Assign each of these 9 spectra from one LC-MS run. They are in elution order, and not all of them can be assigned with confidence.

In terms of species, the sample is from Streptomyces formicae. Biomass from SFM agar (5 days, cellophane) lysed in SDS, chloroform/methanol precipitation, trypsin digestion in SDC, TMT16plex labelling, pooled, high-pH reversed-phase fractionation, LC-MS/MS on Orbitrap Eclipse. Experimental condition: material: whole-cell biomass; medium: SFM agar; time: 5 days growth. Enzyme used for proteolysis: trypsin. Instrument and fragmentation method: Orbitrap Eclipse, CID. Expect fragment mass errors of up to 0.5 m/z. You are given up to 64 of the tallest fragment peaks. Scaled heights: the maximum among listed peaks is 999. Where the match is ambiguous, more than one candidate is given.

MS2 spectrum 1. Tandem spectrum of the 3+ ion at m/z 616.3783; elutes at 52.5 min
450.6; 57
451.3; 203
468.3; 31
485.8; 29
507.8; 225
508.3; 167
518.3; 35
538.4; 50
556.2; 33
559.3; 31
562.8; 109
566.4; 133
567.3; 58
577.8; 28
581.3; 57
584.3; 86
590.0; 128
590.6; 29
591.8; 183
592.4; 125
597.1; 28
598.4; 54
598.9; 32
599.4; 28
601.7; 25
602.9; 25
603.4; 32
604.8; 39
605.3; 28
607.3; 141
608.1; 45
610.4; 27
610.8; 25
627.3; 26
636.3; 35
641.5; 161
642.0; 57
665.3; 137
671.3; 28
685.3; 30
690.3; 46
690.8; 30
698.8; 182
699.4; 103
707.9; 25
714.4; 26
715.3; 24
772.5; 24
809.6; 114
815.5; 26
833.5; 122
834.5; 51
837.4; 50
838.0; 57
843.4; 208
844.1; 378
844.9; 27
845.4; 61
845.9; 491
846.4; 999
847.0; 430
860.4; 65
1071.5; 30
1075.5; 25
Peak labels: 451.3 y1 +K[+304.2071], 566.4 y2 +D, 665.3 y3 +V, 833.5 y5 +PA, 468.3 b1 +[+304.2071]-Y, 507.8 b3++ +K[+304.2071]N, 591.8 b5++ +PA, 641.5 b6++ +V, 698.8 b7++ +D, 567.3 y2 iso1, 834.5 y5 iso1
First choice: [+304.2071]-YK[+304.2071]NPAVDK[+304.2071] (99%)
Chemical formula: C66[13C]21H142N14[15N]6O22
Error: -0.2 ppm
Cleavages seen: 5 of 7

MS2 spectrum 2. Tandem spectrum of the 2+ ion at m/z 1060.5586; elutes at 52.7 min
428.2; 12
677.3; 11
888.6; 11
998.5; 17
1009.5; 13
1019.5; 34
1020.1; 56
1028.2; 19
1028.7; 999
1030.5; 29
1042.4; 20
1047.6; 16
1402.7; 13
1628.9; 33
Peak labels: 677.3 b4, 1047.6 b8, 1402.7 b12, 1628.9 b14 +PE, 1030.5 b8-NH3, 1019.5 a8
First choice: [+304.2071]-TAAEVAAEAGARPEGM[+15.9949]IR (60%)

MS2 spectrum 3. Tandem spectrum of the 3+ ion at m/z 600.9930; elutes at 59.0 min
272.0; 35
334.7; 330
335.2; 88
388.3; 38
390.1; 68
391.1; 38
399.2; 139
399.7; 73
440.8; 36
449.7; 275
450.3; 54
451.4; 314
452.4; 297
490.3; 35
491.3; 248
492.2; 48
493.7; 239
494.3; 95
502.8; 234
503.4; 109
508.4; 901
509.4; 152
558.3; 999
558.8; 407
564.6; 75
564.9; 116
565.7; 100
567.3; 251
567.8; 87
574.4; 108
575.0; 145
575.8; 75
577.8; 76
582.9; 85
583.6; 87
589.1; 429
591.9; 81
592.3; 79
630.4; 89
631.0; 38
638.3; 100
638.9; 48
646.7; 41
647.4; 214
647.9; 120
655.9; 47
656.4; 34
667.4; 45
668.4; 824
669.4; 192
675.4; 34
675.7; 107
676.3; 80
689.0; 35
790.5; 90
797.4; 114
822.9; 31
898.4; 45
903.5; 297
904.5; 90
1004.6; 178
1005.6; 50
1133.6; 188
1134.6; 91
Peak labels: 451.4 y1 +K[+304.2071], 508.4 y2 +G, 668.4 y3 +C[+57.0215], 334.7 y3++, 797.4 y4 +E, 399.2 y4++, 898.4 y5 +T, 449.7 y5++, 655.9 y9++, 491.3 b2 +[+304.2071]-SV, 675.4 b4 +PS, 790.5 b5 +D, 903.5 b6 +L, 1004.6 b7 +T, 502.8 b7++, 1133.6 b8 +E, 567.3 b8++, 675.7 b10++ +C[+57.0215]G, 490.3 y2-H2O, 440.8 y5-H2O++, 558.3 b8-H2O++, 492.2 b2 iso1, 509.4 y2 iso1, 669.4 y3 iso1, 904.5 b6 iso1, 1005.6 b7 iso1, 1134.6 b8 iso1
First choice: [+304.2071]-SVPSDLTEC[+57.0215]GK[+304.2071] (99%)
Chemical formula: C64[13C]14H131N15[15N]4O26S
Error: -0.7 ppm
Cleavages seen: 8 of 10

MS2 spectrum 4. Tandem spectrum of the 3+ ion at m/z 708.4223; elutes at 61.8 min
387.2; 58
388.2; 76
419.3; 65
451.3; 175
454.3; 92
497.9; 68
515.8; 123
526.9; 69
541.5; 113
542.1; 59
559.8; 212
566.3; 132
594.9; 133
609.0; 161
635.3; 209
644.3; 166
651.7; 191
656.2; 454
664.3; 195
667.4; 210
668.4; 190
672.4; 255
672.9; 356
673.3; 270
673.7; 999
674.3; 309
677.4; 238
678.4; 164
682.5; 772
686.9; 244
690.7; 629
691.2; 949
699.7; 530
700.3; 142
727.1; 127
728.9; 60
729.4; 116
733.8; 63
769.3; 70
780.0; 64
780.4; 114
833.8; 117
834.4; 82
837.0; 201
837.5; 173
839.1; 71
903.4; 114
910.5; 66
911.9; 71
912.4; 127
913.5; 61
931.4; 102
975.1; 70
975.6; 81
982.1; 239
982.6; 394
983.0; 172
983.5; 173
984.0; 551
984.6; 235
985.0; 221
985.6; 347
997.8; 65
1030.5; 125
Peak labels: 451.3 y1 +K[+304.2071], 566.3 y2 +D, 667.4 y3 +T, 780.4 y4 +L, 609.0 y8++, 644.3 y9++ +A, 454.3 b3++ +[+304.2071]-K[+304.2071]VA, 497.9 b4++ +S, 672.4 b7++ +GYE, 728.9 b8++ +L, 837.0 b10++ +TD
First choice: [+304.2071]-K[+304.2071]VASGYELTDK[+304.2071] (90%)
Chemical formula: C77[13C]21H162N16[15N]6O28
Error: -0.2 ppm
Cleavages seen: 7 of 10

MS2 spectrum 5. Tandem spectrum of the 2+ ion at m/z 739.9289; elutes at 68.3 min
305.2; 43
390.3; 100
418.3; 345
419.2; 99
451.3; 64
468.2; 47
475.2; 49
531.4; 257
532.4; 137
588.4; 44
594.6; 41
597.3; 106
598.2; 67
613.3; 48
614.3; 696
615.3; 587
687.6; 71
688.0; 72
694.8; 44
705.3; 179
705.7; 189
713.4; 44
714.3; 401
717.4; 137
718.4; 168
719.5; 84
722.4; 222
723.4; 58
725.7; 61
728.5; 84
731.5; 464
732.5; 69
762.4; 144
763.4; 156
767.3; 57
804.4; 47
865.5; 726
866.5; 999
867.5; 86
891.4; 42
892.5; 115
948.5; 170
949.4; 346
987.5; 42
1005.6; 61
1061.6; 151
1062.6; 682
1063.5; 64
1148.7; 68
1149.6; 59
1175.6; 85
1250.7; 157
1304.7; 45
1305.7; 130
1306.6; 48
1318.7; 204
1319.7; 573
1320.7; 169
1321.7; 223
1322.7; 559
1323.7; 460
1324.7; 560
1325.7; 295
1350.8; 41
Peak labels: 475.2 y5, 762.4 y8 +SSI, 948.5 y10 +GE, 531.4 b2 +[+304.2071]-LL, 717.4 b4 +GE, 804.4 b5 +S, 1148.7 b9, 1304.7 b11 +GV, 390.3 a1, 418.3 y4 or b1, 1061.6 y11 or b8, 1149.6 b9 iso1
First choice: [+304.2071]-LLGESSIGSGVR (90%)
Chemical formula: C57[13C]7H112N16[15N]2O21
Error: +0.5 ppm
Cleavages seen: 6 of 11

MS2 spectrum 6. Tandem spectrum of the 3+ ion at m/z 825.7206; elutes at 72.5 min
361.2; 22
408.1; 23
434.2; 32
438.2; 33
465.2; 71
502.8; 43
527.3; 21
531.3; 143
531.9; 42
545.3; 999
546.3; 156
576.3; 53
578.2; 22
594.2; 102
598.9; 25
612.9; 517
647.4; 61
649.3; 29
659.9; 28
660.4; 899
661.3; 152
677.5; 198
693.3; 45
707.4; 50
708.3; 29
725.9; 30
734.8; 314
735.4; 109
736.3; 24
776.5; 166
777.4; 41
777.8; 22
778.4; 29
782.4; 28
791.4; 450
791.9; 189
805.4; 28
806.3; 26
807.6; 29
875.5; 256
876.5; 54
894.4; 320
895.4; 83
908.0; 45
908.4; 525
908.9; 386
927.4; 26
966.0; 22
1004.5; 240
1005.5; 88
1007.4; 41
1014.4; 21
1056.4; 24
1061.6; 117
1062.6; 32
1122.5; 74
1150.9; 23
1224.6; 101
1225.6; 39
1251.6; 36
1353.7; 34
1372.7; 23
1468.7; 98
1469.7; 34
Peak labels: 361.2 y3 +GER, 545.3 y5 +PS, 660.4 y6 +D, 894.4 y8 +AY, 1007.4 y9 +L, 1122.5 y10 +D, 1251.6 y11 +E, 434.2 b1 +[+304.2071]-E, 576.3 b3 +AA, 647.4 b4 +A, 776.5 b5 +E, 875.5 b6 +V, 1004.5 b7 +E, 1061.6 b8 +G, 531.3 b8++, 1224.6 b9 +Y, 612.9 b9++, 1353.7 b10 +E, 677.5 b10++, 1468.7 b11 +D, 734.8 b11++, 791.4 b12++ +L, 908.4 b14++ +AY, 966.0 b15++ +D, 1014.4 b16++ +P, 1150.9 b19++ +SGE, 527.3 y5-H2O, 805.4 y7-H2O, 725.9 b11-H2O++, 782.4 b12-H2O++, 546.3 y5 iso1, 661.3 y6 iso1, 777.4 b5 iso1, 876.5 b6 iso1, 895.4 y8 iso1, 1005.5 b7 iso1, 1062.6 b8 iso1, 1225.6 b9 iso1, 1469.7 b11 iso1
First choice: [+304.2071]-EAAAEVEGYEDLAYDPSGER (99%)
Chemical formula: C100[13C]7H160N24[15N]2O41
Error: -0.4 ppm
Cleavages seen: 16 of 19

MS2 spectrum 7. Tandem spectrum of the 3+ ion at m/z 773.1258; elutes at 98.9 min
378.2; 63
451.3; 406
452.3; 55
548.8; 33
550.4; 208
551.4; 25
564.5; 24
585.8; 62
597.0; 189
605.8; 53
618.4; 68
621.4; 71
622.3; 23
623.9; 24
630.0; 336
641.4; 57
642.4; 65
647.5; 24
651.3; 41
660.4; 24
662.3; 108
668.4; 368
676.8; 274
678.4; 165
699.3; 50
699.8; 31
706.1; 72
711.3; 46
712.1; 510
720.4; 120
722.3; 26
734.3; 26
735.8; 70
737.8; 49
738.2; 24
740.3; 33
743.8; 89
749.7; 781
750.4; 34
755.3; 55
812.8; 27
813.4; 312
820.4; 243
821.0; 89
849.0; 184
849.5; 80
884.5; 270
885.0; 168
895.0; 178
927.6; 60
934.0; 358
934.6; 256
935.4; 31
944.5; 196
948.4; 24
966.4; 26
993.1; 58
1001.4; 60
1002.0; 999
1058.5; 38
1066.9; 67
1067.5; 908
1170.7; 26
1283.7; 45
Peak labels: 451.3 y1 +K[+304.2071], 550.4 y2 +V, 621.4 y3 +A, 678.4 y4 +G, 618.4 b3 +[+304.2071]-ELA, 927.6 b6 +PLV, 1170.7 b8 +NE, 585.8 b8++, 1283.7 b9 +L, 642.4 b9++, 820.4 b12++ +QEV, 849.0 b13++ +G, 884.5 b14++ +A, 934.0 b15++ +V, 660.4 y4-H2O, 630.0 y9-H2O++, 452.3 y1 iso1, 551.4 y2 iso1, 622.3 y3 iso1
First choice: [+304.2071]-ELAPLVNELQEVGAVK[+304.2071] (90%)
Chemical formula: C92[13C]14H179N21[15N]4O31
Error: +0.2 ppm
Cleavages seen: 8 of 15

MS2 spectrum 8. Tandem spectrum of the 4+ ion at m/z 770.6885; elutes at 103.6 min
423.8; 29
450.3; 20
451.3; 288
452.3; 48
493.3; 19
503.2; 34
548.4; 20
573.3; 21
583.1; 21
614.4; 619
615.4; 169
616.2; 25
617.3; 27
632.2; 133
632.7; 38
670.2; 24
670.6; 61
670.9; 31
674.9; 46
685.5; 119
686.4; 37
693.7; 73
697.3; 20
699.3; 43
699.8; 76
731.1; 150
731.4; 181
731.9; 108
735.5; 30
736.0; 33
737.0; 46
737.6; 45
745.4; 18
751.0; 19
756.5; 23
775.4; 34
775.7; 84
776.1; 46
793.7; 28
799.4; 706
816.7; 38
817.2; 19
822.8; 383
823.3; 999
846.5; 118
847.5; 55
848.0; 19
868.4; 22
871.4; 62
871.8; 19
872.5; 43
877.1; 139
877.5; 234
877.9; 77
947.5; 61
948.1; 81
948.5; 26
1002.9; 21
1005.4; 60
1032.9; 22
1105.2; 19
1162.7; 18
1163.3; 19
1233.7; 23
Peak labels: 451.3 y1 +K[+304.2071], 614.4 y2 +Y, 685.5 y3 +A, 756.5 y4 +A, 871.4 y5 +D, 846.5 b5, 674.9 b9++, 731.4 b10++ +L, 947.5 b11++ +K[+304.2071], 1233.7 b17++, 452.3 y1 iso1, 615.4 y2 iso1, 686.4 y3 iso1, 847.5 b5 iso1
First choice: [+304.2071]-LTVEVPFEELK[+304.2071]DSLDAAYK[+304.2071] (90%)
Chemical formula: C123[13C]21H230N24[15N]6O42
Error: -2.0 ppm
Cleavages seen: 9 of 18

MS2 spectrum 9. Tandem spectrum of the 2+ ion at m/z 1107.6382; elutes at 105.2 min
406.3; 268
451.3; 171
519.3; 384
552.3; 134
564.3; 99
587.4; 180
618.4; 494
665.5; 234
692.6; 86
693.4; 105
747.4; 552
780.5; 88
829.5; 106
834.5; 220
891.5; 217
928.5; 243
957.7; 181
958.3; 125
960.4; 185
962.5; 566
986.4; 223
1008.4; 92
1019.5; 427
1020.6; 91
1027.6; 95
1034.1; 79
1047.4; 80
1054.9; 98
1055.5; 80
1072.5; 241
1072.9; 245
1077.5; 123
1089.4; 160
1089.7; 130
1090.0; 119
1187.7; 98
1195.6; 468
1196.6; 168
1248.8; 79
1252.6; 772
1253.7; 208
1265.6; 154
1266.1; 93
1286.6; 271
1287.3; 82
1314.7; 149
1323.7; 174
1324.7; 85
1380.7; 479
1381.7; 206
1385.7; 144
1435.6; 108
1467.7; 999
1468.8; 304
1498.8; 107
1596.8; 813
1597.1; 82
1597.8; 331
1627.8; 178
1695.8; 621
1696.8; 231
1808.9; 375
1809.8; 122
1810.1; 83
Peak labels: 587.4 y5, 829.5 y7 +LE, 928.5 y8 +V, 1027.6 y9 +V, 1195.6 y11 +PA, 1252.6 y12 +G, 1323.7 y13 +A, 1380.7 y14 +G, 1467.7 y15 +S, 1596.8 y16 +E, 1695.8 y17 +V, 1808.9 y18 +I, 406.3 b1 +[+304.2071]-T, 519.3 b2 +I, 618.4 b3 +V, 747.4 b4 +E, 834.5 b5 +S, 891.5 b6 +G, 962.5 b7 +A, 1019.5 b8 +G, 1187.7 b10 +PA, 1286.6 b11 +V, 1385.7 b12 +V, 1498.8 b13 +L, 1627.8 b14 +E, 1020.6 b8 iso1, 1196.6 y11 iso1, 1253.7 y12 iso1, 1324.7 y13 iso1, 1381.7 y14 iso1, 1468.8 y15 iso1, 1696.8 y17 iso1, 1809.8 y18 iso1
First choice: [+304.2071]-TIVESGAGPAVVLEAVLER (99%)
Chemical formula: C92[13C]7H169N23[15N]2O31
Error: +1.2 ppm
Cleavages seen: 13 of 18